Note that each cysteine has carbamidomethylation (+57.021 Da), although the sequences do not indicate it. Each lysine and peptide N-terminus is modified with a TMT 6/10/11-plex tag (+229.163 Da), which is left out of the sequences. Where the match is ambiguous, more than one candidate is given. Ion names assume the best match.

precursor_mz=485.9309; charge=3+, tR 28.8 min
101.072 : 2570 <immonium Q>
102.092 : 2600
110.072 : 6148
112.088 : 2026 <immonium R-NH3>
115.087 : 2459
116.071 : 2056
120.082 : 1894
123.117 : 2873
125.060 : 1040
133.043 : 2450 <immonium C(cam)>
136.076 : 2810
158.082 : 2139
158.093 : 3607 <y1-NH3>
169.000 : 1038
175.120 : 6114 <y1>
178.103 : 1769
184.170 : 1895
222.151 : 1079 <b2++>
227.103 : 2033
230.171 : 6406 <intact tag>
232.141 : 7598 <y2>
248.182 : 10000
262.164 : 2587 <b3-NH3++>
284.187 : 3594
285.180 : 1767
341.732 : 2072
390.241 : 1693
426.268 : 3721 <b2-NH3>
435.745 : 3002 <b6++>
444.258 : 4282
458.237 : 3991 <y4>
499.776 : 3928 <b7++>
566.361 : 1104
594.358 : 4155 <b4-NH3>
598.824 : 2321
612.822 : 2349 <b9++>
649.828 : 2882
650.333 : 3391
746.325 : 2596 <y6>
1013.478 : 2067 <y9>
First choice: GRPAVCQPQ[+0.9840]GR
Chance of being right: 0.98
Alternatives: none in contention
Mods: deamidation on Q9
Calculated mass: 1454.7615 Da
Intensity explained: 49%
Cleavages seen: 6 of 10
Measured neutral mass: 1454.771 Da
Order not fixed by the main ion series: G1-R2, P3-V5, P8-Q9

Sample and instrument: Protease: trypsin. Tandem mass spectra were obtained on Q Exactive HF.